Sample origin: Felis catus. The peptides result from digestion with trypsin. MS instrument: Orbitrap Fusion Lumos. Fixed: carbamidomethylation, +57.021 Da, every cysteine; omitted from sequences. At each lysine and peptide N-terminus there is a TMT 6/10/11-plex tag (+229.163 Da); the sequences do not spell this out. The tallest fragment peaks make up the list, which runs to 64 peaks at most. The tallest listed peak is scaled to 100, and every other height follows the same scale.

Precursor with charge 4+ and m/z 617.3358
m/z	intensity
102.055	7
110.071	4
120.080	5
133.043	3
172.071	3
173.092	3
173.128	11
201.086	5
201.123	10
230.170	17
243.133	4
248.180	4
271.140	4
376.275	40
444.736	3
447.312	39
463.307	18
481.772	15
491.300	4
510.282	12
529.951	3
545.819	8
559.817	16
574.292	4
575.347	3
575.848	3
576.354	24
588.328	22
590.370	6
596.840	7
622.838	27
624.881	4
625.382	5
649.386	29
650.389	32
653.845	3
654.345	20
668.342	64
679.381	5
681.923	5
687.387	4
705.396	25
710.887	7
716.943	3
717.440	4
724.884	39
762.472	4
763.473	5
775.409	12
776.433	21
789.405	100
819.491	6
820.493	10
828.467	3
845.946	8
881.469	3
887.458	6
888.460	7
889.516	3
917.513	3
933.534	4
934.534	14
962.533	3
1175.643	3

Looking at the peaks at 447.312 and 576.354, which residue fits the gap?
The separation is 129.042, consistent with glutamate (E) at residue mass 129.043.

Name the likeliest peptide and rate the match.
  KMEDGVGCLEIAEEAK (99%)

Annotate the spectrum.
- b(10) 2+, 789.405
- b(8) 2+, 668.342
- y(1), 376.275
- y(2), 447.312
- b(9) 2+, 724.884
- y(4), 705.396
- y(3), 576.354
- b(7) 2+, 588.328
- y(5), 776.433
- cleaved tag, 230.170
- b(6) 2+, 559.817
- b(4) 2+, 481.772
- b(5) 2+, 510.282
- b(11) 2+, 845.946
- E immonium, 102.055
- int(AE), 201.086
- y(4)-H2O, 687.387
- int(LE), 243.133
- int(AE-CO), 173.092
- b(12) 2+, 881.469
- y(6), 889.516
- b(4), 962.533
- b(7), 1175.643
- C(cam) immonium, 133.043

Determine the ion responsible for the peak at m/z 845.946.
The ion at m/z 845.946 is b(11) 2+, corresponding to the first 11 residues (KMEDGVGCLEI), charge 2+.

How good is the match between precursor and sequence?
The error is +1.1 ppm, given a calculated m/z of 617.3351.

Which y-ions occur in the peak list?
y1, y2, y3, y4, y5 and y6.